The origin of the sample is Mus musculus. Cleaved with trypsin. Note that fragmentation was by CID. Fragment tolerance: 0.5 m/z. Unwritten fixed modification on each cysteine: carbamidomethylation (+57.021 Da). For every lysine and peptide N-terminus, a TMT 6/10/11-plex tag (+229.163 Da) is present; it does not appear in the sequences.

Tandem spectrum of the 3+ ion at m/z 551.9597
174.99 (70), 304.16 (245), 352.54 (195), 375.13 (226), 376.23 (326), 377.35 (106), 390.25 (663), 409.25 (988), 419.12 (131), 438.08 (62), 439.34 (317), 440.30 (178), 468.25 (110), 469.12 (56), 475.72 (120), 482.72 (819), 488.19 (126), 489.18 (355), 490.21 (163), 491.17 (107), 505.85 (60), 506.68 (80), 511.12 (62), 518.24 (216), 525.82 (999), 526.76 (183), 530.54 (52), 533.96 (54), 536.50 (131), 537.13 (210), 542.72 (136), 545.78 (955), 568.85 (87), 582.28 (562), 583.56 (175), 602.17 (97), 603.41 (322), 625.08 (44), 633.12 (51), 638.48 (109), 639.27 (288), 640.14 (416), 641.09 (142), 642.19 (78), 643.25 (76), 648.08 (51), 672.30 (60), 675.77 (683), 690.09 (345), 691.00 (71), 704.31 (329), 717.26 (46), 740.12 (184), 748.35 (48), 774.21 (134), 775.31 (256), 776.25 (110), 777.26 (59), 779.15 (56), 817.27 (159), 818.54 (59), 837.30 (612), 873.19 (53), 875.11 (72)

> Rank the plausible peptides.
STSQALFSDLAER (0.99)

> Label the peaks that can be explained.
174.99	y1
304.16	y2
375.13	y3
488.19	y4
603.41	y5
690.09	y6
837.30	y7
419.12	y7^2
475.72	y8^2
511.12	y9^2
633.12	b4
704.31	b5
817.27	b6
409.25	b6^2
482.72	b7^2
640.14	b10^2
675.77	b11^2
672.30	y6-18
390.25	a2
691.00	y6 M+1

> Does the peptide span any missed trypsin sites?
No.